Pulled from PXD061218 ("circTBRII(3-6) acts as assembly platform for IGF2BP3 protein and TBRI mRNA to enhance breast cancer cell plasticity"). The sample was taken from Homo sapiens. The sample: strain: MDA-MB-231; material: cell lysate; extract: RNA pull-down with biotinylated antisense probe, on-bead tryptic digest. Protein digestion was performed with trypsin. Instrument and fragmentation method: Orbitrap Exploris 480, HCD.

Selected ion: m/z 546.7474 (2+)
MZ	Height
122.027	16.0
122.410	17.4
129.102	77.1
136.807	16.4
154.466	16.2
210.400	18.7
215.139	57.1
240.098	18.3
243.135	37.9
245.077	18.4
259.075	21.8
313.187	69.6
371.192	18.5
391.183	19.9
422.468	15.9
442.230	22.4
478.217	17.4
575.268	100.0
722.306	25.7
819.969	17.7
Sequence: LEQM[Oxidation]PSKED
Reliability: 99%
Close rivals: -
Elemental formula: C44H73N11O19S | Bonds covered: 5 of 8 | Protein: Poly [ADP-ribose] polymerase 1 (PARP1, P09874) | Protein positions: 601-609 | Specificity: one end was not made by the enzyme | Order taken from the database: L1-E2, K7-D9
Peak identities: a2+ = 215.139 | b2+ = 243.135 | y2-H2O+ = 245.077 | internal-PSK = 313.187 | b3+ = 371.192 | y3+ = 391.183 | internal-PSKE = 442.230 | y4+ = 478.217 | y5+ = 575.268 | y6+ = 722.306